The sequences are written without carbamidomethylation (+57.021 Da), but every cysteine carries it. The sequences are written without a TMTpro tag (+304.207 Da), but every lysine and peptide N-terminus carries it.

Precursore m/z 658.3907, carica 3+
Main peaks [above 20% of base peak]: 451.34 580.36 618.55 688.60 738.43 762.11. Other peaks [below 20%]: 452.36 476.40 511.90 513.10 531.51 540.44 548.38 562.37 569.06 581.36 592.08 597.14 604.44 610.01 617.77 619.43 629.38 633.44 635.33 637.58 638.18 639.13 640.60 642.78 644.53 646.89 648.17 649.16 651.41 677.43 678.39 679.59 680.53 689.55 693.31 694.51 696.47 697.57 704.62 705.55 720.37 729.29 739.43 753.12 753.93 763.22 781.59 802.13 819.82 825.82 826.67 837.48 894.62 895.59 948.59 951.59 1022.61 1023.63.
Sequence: LLYSIGANVSAEK (firm, 99%)
Modified residues: only the fixed ones | Formula: C77[13C]14H151N17[15N]4O26 | Theoretical neutral mass: 1972.1490 Da | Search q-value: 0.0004 | Source protein: von Willebrand factor A domain-containing protein 8 (VWA8, A3KMH1) | Position in protein: 277-289 | Species: Homo sapiens | Observed mass: 1972.150 Da | Order not shown by the fragments: L1-Y3, S4-I5, G6-N8
Fragment assignments: y1 at 451.34; y2 at 580.36; y3 at 651.41; y4 at 738.43; y8++ at 540.44; b3 at 694.51; b5 at 894.62; b8++ at 569.06; b9++ at 618.55; b12++ at 762.11; y2-H2O at 562.37; y3-H2O at 633.44; b11-H2O++ at 688.60; y1 isotope at 452.36; y2 isotope at 581.36; y4 isotope at 739.43; b5 isotope at 895.59

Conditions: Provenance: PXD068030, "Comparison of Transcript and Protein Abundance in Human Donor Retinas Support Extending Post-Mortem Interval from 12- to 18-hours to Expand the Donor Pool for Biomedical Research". The sample under study is from Homo sapiens. Conditions of this sample: material: retina (macular punch inferior to fovea); mixed in multiplex: post-mortem interval 12 h and 18 h, 7 donors; fraction: high pH fraction 34% acetonitrile. Digestion was done with trypsin. The fragmentation method was CID, and the measurements were made on Orbitrap Eclipse. Low-resolution MS/MS; allow 0.5 m/z on fragment masses.